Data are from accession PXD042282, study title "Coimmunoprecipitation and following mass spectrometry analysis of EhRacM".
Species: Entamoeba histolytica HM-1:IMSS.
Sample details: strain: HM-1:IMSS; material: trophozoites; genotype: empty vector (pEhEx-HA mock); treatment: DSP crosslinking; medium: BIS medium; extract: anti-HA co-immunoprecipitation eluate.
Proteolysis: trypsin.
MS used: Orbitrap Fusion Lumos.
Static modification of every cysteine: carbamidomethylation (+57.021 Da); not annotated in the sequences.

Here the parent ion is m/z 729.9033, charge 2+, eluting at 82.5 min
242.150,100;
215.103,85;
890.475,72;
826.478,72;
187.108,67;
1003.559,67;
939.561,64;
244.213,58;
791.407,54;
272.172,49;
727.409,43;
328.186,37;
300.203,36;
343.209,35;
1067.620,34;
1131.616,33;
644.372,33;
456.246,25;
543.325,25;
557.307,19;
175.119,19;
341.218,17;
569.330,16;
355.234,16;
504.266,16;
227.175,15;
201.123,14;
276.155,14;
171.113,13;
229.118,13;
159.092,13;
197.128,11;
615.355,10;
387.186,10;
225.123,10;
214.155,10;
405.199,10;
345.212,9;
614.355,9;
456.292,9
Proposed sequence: DVLQLVM[Oxidation]TSLAPR (almost certain)
Mods: oxidation on M7
Monoisotopic mass: 1457.7912 Da
Precursor error: +0.6 ppm
Cleavages seen: 11 of 12
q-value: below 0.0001
Observed mass: 1457.792 Da
Order not shown by the fragments: D1-V2
Identified fragments: 175.119: y1, 272.172: y2, 343.209: y3, 456.292: y4, 543.325: y5, 644.372: y6, 791.407: y7, 890.475: y8, 1003.559: y9, 1131.616: y10, 215.103: b2, 328.186: b3, 456.246: b4, 569.330: b5, 727.409: y7-CH4SO, 826.478: y8-CH4SO, 939.561: y9-CH4SO, 1067.620: y10-CH4SO, 557.307: y10-H2O++, 187.108: a2, 201.123: int. SL, 214.155: int. LQ-CO, 242.150: int. LQ, 341.218: int. VLQ, 355.234: int. LQL